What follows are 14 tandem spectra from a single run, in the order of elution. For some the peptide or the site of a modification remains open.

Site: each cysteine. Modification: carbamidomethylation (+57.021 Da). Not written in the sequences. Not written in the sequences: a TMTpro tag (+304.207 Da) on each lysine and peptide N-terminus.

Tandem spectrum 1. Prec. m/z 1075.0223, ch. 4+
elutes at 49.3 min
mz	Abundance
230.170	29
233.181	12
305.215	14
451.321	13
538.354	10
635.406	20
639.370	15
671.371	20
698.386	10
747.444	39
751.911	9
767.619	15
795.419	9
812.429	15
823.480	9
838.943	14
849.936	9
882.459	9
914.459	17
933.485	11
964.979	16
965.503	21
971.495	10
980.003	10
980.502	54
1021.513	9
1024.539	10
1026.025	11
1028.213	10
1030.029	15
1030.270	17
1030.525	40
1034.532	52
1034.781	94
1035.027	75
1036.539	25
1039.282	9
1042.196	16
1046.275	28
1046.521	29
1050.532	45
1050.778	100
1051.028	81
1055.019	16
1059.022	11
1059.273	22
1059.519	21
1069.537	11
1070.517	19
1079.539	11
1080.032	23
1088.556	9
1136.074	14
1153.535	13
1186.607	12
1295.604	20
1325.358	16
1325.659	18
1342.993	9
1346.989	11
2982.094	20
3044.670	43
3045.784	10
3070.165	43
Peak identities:
y1	451.321
y2	538.354
y3	698.386
y4	812.429
y6	1070.517
y7 2+	751.911
y8 2+	795.419
y9 2+	838.943
y12 2+	980.502
b6 2+	671.371
b9 2+	849.936
b10 2+	914.459
b11 2+	964.979
b12 2+	1021.513
y12-H2O 2+	971.495
y14-H3PO4 2+	1079.539
y15-H3PO4 2+	1136.074
y16-H3PO4 2+	1186.607
precursor-H3PO4 4+	1050.532
precursor-CH4SO 4+	1059.022
whole tag	305.215
precursor-H3PO4 4+ isotope	1050.778
precursor-H3PO4 4+ 2nd isotope	1051.028
precursor-CH4SO 4+ isotope	1059.273
precursor-CH4SO 4+ 2nd isotope	1059.519
y14-H3PO4 2+ isotope	1080.032
Ranking:
1. M(ox)KVENDENNETLS(ph)EPGESSKEENCSK (prob. 0.98)
Modifications: oxidation on M1 and phosphorylation on S13

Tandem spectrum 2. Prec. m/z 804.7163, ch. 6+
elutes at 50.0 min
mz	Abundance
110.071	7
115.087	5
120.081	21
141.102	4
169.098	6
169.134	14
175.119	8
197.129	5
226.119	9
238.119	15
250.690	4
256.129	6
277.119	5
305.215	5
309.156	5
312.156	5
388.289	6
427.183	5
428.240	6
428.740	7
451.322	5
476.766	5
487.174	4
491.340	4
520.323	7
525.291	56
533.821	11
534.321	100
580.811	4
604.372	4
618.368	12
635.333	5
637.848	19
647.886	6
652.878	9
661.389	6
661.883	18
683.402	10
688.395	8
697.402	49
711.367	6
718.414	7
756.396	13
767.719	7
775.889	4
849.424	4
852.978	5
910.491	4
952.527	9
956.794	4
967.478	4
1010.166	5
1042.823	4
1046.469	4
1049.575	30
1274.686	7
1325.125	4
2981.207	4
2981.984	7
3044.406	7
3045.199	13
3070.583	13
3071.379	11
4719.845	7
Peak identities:
y1	175.119
y5	661.389
y6	718.414
y7 2+	428.240
y8	952.527
y8 2+	476.766
y9	1049.575
y9 2+	525.291
y11	1274.686
y11 2+	637.848
y12 2+	711.367
y13 2+	775.889
y14 2+	849.424
b4	635.333
b5 2+	534.321
b7 2+	618.368
b8 2+	661.883
b9 2+	697.402
b12 2+	852.978
b13 2+	910.491
b22 3+	956.794
b24 3+	1042.823
y10-NH3 2+	580.811
b8-H2O 2+	652.878
b9-H2O 2+	688.395
int(PA-CO)	141.102
int(PA)	169.098
int(PV-CO)	169.134
int(PV)	197.129
int(PQ)	226.119
int(PAS-H2O)	238.119
int(PAS)	256.129
int(EF)	277.119
int(PVD)	312.156
int(PVDD)	427.183
immonium H	110.071
immonium F	120.081
whole tag	305.215
Ranking:
1. GSGEKPASAPVDDTESLHS(ph)QGEEEFEM(ox)PQPPHGHVLHR (prob. 0.40)
2. GSGEKPASAPVDDTES(ph)LHSQGEEEFEM(ox)PQPPHGHVLHR (prob. 0.35)
3. GSGEKPASAPVDDT(ph)ESLHSQGEEEFEM(ox)PQPPHGHVLHR (prob. 0.10)
The doubt is over which residue is modified.

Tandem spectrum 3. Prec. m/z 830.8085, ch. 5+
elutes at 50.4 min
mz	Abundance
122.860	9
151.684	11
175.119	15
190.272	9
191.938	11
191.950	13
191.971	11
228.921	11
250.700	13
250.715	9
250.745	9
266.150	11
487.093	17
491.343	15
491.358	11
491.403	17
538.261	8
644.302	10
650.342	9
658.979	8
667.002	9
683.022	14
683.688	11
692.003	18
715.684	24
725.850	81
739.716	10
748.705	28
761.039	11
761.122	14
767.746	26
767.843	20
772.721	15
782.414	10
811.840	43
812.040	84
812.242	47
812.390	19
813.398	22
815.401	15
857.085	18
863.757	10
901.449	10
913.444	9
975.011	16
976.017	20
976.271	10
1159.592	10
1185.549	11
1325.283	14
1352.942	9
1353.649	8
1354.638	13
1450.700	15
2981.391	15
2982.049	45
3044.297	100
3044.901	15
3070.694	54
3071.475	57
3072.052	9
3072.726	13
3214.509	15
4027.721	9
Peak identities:
y1	175.119
y5	644.302
y7	812.390
y8	913.444
y11	1185.549
y13	1353.649
y14	1450.700
y14 2+	725.850
b12 3+	658.979
b13 3+	692.003
b14 3+	715.684
b15 3+	748.705
Ranking:
1. KDS(ph)AESHSSGHYVAVAQSGLPPASGQTPAPEQDR (prob. 0.30)
2. KDSAES(ph)HSSGHYVAVAQSGLPPASGQTPAPEQDR (prob. 0.20)
3. KDSAESHSSGHY(ph)VAVAQSGLPPASGQTPAPEQDR (prob. 0.15)
4. KDSAESHS(ph)SGHYVAVAQSGLPPASGQTPAPEQDR (prob. 0.10)
The doubt is over which residue is modified.

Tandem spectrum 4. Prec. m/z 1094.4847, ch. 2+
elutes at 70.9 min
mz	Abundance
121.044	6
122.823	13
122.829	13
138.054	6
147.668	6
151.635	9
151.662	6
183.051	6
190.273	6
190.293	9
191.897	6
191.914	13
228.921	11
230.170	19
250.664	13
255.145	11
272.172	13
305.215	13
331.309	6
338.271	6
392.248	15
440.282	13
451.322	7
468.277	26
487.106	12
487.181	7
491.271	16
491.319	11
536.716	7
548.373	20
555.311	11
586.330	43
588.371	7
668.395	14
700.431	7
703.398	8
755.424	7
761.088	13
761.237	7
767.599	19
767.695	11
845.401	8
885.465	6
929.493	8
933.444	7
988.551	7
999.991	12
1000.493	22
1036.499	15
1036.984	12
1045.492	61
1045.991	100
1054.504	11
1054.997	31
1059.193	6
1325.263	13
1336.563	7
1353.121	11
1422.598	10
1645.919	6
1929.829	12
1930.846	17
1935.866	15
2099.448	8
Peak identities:
y2	272.172
y6	586.330
b1	468.277
b2	555.311
b3	668.395
b4	755.424
b6	929.493
y2-NH3	255.145
y15-H3PO4	1422.598
a1	440.282
precursor-H3PO4 2+	1045.492
whole tag	305.215
precursor-H3PO4 2+ isotope	1045.991
Ranking:
1. YSISSSCSS(ph)SGDSGGLPR (prob. 0.40)
2. YSISSSCS(ph)SSGDSGGLPR (prob. 0.35)
The doubt is over which residue is modified.

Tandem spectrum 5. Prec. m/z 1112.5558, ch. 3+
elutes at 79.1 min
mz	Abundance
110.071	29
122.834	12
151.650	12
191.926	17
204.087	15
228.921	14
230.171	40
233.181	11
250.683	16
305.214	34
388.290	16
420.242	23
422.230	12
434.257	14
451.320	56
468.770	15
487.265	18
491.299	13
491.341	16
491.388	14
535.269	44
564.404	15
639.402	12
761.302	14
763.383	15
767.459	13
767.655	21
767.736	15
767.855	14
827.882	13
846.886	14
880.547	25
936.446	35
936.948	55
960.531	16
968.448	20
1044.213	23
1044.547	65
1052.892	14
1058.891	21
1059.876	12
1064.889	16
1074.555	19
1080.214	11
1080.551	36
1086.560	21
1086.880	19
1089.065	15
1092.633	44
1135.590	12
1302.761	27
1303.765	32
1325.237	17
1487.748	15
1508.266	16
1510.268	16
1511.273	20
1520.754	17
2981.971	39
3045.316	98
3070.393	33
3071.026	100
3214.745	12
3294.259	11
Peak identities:
y1	451.320
y3	639.402
y4	767.459
y5	880.547
y7	1092.633
y9	1302.761
b1	420.242
b2	535.269
b4	763.383
b12 2+	827.882
b15-H3PO4 2+	968.448
whole tag	305.214
y9 isotope	1303.765
Ranking:
1. DDVEGM(ox)MSQGQRPTT(ph)PIPDIQSTK (prob. 0.65)
2. DDVEGM(ox)MSQGQRPT(ph)TPIPDIQSTK (prob. 0.10)
3. DDVEGMM(ox)SQGQRPT(ph)TPIPDIQSTK (prob. 0.05)
4. DDVEGM(ox)MS(ph)QGQRPTTPIPDIQSTK (prob. 0.05)
The doubt is over which residue is modified.

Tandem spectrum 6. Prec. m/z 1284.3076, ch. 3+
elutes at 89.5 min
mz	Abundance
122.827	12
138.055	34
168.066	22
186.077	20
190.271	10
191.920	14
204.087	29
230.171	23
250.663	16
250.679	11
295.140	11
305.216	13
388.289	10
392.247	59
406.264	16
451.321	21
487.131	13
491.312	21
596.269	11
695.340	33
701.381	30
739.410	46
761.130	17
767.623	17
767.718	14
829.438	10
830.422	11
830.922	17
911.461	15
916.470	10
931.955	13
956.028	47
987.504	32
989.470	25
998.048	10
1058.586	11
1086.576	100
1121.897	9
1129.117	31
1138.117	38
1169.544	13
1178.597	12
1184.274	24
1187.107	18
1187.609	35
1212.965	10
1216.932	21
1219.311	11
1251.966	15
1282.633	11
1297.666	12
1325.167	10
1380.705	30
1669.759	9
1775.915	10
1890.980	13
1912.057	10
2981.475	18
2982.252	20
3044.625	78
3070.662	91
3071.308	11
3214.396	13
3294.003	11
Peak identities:
y1	451.321
y4	739.410
y6	911.461
y8	1169.544
y9	1282.633
y12 2+	956.028
y16 2+	1187.107
b1	392.247
b4	701.381
b5	829.438
b6	916.470
b7	987.504
b8	1086.576
b10	1297.666
y16-H3PO4 2+	1138.117
y16-NH3 2+	1178.597
b11-H3PO4	1380.705
a8	1058.586
int(PPDQSA)	596.269
whole tag	305.216
y16 2+ isotope	1187.609
Ranking:
1. SPPDQSAVPNT(ph)PPST(ph)PVKLEEGDGCAK (prob. 0.65)
2. SPPDQSAVPNT(ph)PPS(ph)TPVKLEEGDGCAK (prob. 0.30)
The doubt is over which residue is modified.

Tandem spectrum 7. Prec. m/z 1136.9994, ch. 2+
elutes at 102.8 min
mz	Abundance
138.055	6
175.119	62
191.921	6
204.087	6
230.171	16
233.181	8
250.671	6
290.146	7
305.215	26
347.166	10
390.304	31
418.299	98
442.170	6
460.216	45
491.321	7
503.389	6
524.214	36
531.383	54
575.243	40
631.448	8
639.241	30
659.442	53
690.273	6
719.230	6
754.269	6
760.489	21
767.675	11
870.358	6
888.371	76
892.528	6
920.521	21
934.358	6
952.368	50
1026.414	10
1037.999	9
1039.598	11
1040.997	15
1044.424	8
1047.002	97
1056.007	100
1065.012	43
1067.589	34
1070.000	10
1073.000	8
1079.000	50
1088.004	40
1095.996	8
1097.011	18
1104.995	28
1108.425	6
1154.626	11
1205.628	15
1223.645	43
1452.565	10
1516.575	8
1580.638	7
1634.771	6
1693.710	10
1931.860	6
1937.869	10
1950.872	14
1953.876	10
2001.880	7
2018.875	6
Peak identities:
y1	175.119
y2	290.146
y4	524.214
y5	639.241
y6	754.269
y8	952.368
b1	418.299
b2	531.383
b3	659.442
b4	760.489
b5	920.521
b6	1067.589
b7	1154.626
y4-CH4SO	460.216
y5-CH4SO	575.243
y6-CH4SO	690.273
y8-CH4SO	888.371
y8-H2O	934.358
y10-H3PO4	1108.425
y13-H3PO4	1516.575
b8-H3PO4	1223.645
a1	390.304
a2	503.389
a3	631.448
a5	892.528
a6	1039.598
precursor-H3PO4 2+	1088.004
precursor-CH4SO 2+	1104.995
whole tag	305.215
Ranking:
1. LLQTCFSS(ph)PTDDSM(ox)DR (prob. 0.95)
Modifications: phosphorylation on S8 and oxidation on M14

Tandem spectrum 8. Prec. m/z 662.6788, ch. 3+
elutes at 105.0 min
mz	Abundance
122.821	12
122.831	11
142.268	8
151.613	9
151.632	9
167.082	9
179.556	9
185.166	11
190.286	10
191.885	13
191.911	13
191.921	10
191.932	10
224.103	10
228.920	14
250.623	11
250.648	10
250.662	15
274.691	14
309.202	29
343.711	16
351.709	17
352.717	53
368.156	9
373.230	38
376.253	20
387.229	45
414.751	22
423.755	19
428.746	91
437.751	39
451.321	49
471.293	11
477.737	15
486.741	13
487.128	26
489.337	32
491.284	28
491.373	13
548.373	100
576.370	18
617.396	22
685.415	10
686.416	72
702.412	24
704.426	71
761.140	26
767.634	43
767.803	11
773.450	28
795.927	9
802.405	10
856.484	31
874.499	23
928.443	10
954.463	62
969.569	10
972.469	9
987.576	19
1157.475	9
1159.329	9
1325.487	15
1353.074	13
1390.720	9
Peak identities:
y1	451.321
y2	548.373
y2 2+	274.691
y4	802.405
b1	376.253
b2	489.337
b3	576.370
b7	972.469
y3-H3PO4	617.396
y3-H3PO4 2+	309.202
y4-H3PO4	704.426
y4-H3PO4 2+	352.717
b5-H3PO4	702.412
b6-H3PO4	773.450
b7-H3PO4	874.499
b7-H2O	954.463
b8-H3PO4	987.576
Ranking:
1. ALSGS(ph)ATLVSS(ph)PK (prob. 0.98)
Modifications: phosphorylation on S5 and phosphorylation on S11

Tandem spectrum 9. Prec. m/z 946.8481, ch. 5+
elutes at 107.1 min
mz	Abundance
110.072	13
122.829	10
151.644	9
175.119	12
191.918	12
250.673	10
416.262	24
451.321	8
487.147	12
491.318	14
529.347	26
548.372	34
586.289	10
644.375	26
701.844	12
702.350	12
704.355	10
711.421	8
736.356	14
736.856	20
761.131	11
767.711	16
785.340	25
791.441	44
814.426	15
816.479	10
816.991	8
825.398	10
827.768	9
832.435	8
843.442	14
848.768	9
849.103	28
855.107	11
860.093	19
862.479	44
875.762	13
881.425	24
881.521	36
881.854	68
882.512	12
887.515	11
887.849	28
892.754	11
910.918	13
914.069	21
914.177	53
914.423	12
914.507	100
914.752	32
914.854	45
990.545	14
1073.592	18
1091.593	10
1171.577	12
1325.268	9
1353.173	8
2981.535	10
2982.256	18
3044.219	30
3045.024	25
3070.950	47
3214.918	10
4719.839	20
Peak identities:
y1	175.119
y4	416.262
y5	529.347
y6	644.375
y7	791.441
y8	862.479
y9	990.545
y10	1091.593
b9-H3PO4 2+	814.426
immonium H	110.072
Ranking:
1. DT(ph)LM(ox)TSKEDIRDNVIHYDDEGGGEEDTQAFDIGALR (prob. 0.35)
2. DTLM(ox)T(ph)SKEDIRDNVIHYDDEGGGEEDTQAFDIGALR (prob. 0.30)
3. DTLM(ox)TS(ph)KEDIRDNVIHYDDEGGGEEDTQAFDIGALR (prob. 0.25)
The doubt is over which residue is modified.

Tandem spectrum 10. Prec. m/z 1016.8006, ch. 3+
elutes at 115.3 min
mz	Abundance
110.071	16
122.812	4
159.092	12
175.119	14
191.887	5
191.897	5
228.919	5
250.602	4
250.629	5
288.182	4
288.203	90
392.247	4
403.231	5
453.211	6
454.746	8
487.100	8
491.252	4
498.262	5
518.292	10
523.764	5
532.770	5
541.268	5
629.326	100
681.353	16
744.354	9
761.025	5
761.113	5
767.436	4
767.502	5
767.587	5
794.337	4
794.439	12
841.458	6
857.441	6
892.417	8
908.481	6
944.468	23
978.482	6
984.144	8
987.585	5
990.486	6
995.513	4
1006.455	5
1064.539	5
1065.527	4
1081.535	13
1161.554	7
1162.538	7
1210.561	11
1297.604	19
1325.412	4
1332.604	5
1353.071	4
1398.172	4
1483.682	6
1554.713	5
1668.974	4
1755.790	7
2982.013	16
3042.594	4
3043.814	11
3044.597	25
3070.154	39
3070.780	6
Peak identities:
y1	175.119
y2	288.203
y3	403.231
y5	629.326
y6	744.354
y7	857.441
y8	944.468
y9	1081.535
y9 2+	541.268
y10	1210.561
y11	1297.604
y12	1483.682
y13	1554.713
y15	1755.790
b1	392.247
b5	892.417
b6	1006.455
b3-H3PO4	518.292
b4-H3PO4	681.353
b5-H3PO4	794.439
b6-H3PO4	908.481
b7-H3PO4	995.513
b19-H3PO4 2+	1161.554
precursor-H3PO4 3+	984.144
int(HSLD)	453.211
immonium H	110.071
immonium W	159.092
Ranking:
1. SGS(ph)YLNSSINSAWSEHSLDPEDIR (prob. 0.95)
Modifications: phosphorylation on S3

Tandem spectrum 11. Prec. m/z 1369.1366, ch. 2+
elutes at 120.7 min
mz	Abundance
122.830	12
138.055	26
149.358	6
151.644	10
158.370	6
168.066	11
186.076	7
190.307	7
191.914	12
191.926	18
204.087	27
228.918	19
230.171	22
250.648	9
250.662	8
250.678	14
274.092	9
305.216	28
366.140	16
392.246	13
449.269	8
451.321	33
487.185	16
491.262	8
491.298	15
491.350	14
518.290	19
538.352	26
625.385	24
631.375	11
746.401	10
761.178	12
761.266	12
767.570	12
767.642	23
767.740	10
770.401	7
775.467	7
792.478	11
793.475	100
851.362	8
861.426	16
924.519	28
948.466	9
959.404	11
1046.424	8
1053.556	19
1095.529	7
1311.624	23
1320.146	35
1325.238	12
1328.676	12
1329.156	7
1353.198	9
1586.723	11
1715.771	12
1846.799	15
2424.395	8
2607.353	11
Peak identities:
y1	451.321
y2	538.352
y3	625.385
y5	793.475
y6	924.519
y7	1053.556
y9	1328.676
b1	392.246
b2	449.269
b6	959.404
b7	1046.424
y5-H2O	775.467
b3-H3PO4	518.290
b4-H3PO4	631.375
b5-H3PO4	746.401
b6-H3PO4	861.426
b7-H3PO4	948.466
b8-H3PO4	1095.529
b12-H3PO4	1586.723
b13-H3PO4	1715.771
b14-H3PO4	1846.799
precursor-H3PO4 2+	1320.146
whole tag	305.216
Ranking:
1. SGS(ph)IDDSFTDFQEMPASSK (prob. 0.99)
Modifications: phosphorylation on S3

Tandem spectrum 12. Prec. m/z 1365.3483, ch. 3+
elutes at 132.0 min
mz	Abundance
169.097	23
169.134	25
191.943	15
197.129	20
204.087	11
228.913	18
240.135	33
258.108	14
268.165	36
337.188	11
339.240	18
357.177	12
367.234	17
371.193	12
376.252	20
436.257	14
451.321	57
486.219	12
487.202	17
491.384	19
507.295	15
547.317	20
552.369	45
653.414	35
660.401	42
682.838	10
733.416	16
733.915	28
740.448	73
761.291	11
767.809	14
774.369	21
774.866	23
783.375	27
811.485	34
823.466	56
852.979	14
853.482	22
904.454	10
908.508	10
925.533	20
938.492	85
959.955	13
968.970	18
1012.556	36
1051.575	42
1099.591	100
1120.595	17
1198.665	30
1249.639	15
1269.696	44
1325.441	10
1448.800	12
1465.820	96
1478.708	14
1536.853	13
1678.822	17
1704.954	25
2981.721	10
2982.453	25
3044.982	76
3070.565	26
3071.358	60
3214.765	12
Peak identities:
y1	451.321
y2	552.369
y3	653.414
y4	740.448
y5	811.485
y6	925.533
y7	1012.556
y8	1099.591
y9	1198.665
y10	1269.696
y12	1465.820
y12 2+	733.416
y13	1536.853
y15	1704.954
y15 2+	852.979
b1	376.252
b3	547.317
b4	660.401
b5	823.466
b6	938.492
b7	1051.575
y6-NH3	908.508
y12-NH3	1448.800
b8-H3PO4	1120.595
b9-H3PO4	1249.639
b11-H3PO4	1478.708
b13-H3PO4	1678.822
int(PA)	169.097
int(PV-CO)	169.134
int(PV)	197.129
int(PAA)	240.135
int(QE)	258.108
int(APV)	268.165
int(PAAP)	337.188
int(LDQ)	357.177
int(PVAV)	367.234
int(LQE)	371.193
int(PAAPV)	436.257
int(QELD)	486.219
int(PAAPVA)	507.295
y12 2+ isotope	733.915
y15 2+ isotope	853.482
Ranking:
1. AGNLYDIS(ph)EDNSLQELDQPAAPVAVSSNASTTK (prob. 0.98)
Modifications: phosphorylation on S8

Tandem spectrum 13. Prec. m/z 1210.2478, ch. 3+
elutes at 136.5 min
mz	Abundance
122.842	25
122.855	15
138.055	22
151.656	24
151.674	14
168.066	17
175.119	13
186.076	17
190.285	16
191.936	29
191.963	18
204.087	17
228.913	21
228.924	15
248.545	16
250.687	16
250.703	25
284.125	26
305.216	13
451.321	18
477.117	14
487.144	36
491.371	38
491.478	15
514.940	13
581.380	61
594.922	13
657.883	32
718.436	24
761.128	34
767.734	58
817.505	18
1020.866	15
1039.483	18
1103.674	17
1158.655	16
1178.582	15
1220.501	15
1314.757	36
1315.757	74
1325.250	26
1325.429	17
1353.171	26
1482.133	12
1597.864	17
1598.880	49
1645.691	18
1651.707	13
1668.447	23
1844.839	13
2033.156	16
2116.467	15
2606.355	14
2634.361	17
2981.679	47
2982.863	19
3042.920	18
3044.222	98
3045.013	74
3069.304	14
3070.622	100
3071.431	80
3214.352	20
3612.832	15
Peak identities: -
Ranking: no reliable match

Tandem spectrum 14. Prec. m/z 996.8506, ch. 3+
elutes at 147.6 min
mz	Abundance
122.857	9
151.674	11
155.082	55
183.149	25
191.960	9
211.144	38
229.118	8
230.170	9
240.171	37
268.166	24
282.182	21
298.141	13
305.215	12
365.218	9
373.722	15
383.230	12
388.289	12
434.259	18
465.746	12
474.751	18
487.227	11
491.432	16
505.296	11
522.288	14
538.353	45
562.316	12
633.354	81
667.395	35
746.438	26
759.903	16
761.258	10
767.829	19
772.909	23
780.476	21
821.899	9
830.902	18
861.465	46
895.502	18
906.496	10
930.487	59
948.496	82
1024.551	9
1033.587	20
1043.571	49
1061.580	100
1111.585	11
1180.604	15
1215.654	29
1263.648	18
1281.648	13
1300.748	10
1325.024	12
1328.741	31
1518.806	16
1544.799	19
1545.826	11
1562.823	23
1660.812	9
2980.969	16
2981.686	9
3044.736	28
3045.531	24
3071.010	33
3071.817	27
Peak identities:
y2	538.353
y3	667.395
y4	780.476
y5	895.502
y6	1024.551
y7	1111.585
y12	1660.812
y12 2+	830.902
b1	434.259
b2	505.296
b3	562.316
b4	633.354
b5	746.438
b6	861.465
b7	948.496
b8	1061.580
b10	1215.654
b11	1328.741
y8-H3PO4	1180.604
y9-H3PO4	1281.648
y12-H3PO4	1562.823
y12-H2O 2+	821.899
b7-H2O	930.487
b8-H2O	1043.571
a8	1033.587
a11	1300.748
int(PG)	155.082
int(LP-CO)	183.149
int(LP)	211.144
int(LD)	229.118
int(LPG)	268.166
int(PLA)	282.182
int(PGIP)	365.218
int(PLAT)	383.230
whole tag	305.215
Ranking:
1. EAGALDSLPGIPLATS(ph)SEDLEKS (prob. 0.75)
2. EAGALDSLPGIPLAT(ph)SSEDLEKS (prob. 0.15)
3. EAGALDSLPGIPLATSS(ph)EDLEKS (prob. 0.10)
The doubt is over which residue is modified.

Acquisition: The analysed material came from Mus musculus. The sample: material: whole brain; time: postnatal day 21; extract: phosphopeptide immunoaffinity enrichment. Proteolysis: trypsin. Spectra from Orbitrap Fusion, fragmentation method HCD.